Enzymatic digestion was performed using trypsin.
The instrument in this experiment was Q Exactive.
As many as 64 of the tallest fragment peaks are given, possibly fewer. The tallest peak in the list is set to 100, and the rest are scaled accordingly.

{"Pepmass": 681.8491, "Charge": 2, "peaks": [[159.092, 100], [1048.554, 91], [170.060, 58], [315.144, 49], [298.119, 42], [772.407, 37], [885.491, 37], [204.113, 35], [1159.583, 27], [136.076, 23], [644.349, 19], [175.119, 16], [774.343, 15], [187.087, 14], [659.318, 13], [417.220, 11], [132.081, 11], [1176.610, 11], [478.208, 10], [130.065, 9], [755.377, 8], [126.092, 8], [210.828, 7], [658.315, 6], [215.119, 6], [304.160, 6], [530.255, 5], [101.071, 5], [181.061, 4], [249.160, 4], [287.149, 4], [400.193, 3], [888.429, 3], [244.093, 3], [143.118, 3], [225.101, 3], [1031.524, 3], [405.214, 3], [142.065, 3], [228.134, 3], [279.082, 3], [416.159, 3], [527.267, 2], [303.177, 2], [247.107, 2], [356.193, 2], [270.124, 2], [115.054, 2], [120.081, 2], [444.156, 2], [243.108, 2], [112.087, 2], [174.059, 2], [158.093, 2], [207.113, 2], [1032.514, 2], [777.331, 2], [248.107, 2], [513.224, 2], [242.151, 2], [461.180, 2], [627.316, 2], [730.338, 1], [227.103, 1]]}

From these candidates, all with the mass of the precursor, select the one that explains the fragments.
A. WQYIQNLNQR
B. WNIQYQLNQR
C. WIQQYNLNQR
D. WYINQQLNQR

A. For the b and y ions, the match counts are 10 for A, 4 for B, 5 for C and 4 for D.

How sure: near certain
Assigned peaks: 175.119 (y1), 303.177 (y2), 417.220 (y3), 644.349 (y5), 772.407 (y6), 885.491 (y7), 1048.554 (y8), 1176.610 (y9), 315.144 (b2), 478.208 (b3), 158.093 (y1-NH3), 400.193 (y3-NH3), 627.316 (y5-NH3), 755.377 (y6-NH3), 1031.524 (y8-NH3), 1159.583 (y9-NH3), 298.119 (b2-NH3), 461.180 (b3-NH3), 287.149 (a2), 228.134 (int. NL), 242.151 (int. IQ), 243.108 (int. QN), 356.193 (int. IQN), 405.214 (int. QYI), 101.071 (Imm-Q), 112.087 (Imm-R-NH3), 136.076 (Imm-Y), 159.092 (Imm-W)